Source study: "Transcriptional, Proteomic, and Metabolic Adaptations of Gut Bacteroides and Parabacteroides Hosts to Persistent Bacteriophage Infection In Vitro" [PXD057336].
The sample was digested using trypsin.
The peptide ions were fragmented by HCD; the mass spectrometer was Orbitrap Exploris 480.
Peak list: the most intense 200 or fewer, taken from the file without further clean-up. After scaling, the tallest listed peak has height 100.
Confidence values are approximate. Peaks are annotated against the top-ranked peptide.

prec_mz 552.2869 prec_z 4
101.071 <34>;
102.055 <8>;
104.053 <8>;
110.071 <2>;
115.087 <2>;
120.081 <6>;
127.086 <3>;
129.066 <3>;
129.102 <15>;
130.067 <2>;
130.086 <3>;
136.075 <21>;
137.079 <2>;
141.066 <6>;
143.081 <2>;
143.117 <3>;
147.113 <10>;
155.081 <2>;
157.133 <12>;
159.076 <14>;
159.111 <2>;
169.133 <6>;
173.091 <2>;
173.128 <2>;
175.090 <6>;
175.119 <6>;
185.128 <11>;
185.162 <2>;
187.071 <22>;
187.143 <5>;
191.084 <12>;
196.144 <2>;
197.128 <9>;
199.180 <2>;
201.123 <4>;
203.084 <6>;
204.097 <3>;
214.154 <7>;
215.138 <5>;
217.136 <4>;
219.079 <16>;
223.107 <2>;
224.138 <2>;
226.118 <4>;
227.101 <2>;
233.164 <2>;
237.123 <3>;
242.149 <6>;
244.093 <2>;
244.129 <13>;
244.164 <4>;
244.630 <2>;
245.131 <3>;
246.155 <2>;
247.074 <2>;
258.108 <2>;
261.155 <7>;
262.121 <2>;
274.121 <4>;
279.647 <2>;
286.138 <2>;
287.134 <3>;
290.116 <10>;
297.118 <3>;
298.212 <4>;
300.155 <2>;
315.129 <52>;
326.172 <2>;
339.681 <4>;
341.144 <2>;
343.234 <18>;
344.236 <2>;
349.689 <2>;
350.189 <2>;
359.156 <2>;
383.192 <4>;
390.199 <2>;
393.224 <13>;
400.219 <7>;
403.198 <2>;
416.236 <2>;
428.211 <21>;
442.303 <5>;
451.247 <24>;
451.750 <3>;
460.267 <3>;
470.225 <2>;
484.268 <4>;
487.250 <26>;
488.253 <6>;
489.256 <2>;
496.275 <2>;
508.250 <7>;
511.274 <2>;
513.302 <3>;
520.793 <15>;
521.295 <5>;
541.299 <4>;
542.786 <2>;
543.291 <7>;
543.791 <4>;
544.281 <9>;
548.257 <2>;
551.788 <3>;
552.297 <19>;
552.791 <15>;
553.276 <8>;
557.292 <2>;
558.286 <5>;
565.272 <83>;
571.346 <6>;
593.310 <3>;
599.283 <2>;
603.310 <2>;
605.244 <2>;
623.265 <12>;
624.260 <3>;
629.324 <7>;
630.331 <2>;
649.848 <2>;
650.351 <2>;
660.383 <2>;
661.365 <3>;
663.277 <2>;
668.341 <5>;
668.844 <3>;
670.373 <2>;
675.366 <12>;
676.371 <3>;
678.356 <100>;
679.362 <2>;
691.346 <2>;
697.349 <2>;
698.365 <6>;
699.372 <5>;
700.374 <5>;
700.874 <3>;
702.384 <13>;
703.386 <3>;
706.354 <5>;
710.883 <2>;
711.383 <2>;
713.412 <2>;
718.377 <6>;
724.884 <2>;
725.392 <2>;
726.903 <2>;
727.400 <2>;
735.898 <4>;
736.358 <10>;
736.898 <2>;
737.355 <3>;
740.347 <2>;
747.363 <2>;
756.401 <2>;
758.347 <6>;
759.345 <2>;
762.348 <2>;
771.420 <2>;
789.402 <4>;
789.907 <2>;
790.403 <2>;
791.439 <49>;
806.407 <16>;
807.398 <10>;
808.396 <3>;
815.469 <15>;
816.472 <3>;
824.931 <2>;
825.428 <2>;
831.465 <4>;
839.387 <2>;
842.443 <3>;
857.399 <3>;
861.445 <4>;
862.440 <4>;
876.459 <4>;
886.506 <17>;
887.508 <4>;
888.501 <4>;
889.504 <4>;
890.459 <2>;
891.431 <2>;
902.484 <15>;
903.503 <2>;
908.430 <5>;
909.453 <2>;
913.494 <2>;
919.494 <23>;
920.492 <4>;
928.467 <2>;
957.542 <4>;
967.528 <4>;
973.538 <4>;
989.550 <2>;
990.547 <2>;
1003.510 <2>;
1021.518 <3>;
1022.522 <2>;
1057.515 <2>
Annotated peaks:
* 147.113 = y1 +K
* 261.155 = y2 +N
* 390.199 = y3 +E
* 487.250 = y4 +P
* 558.286 = y5 +A
* 279.647 = y5++
* 629.324 = y6 +A
* 928.467 = y9 +GIE
* 1057.515 = y10 +E
* 593.310 = y11++ +K
* 649.848 = y12++ +L
* 735.898 = y14++ +AT
* 244.129 = b2 +KD
* 623.265 = b5 +SEY
* 908.430 = b8 +LAT
* 1021.518 = b9 +L
* 668.341 = b12++ +KEG
* 724.884 = b13++ +I
* 789.402 = b14++ +E
* 824.931 = b15++ +A
* 129.102 = y1-H2O
* 130.086 = y1-NH3
* 470.225 = y4-NH3
* 226.118 = b2-H2O
* 227.101 = b2-NH3
* 1003.510 = b9-H2O
* 102.055 = immonium E
* 136.075 = immonium Y
* 137.079 = immonium Y 13C
* 245.131 = b2 13C
* 488.253 = y4 13C
* 489.256 = y4 13C2
* 630.331 = y6 13C
* 650.351 = y12++ 13C
* 668.844 = b12++ 13C
* 725.392 = b13++ 13C
* 789.907 = b14++ 13C
* 790.403 = b14++ 13C2
* 825.428 = b15++ 13C
* 1022.522 = b9 13C
Leading candidate: KDSEYLATLKEGIEAAPENK
Estimated probability: 0.90
Runners-up: none close
Mods: none
Elemental formula: C96H156N24O35
Calculated monoisotopic mass: 2205.1165 Da
Matched intensity: 16%
Bond coverage: 15 of 19
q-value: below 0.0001
Residues whose order the peaks leave open: K1-D2, S3-Y5, A7-T8
Apparently also in the isolation window: GEQIIGDFAR, 2+, precursor 553.28. Ions: y1 175.119, b2 187.071, y2 246.155, b3 315.129, y3 393.224, b4 428.211, y4 508.250, b5 541.299, y5 565.272, y6 678.356, y7 791.439, y8 919.494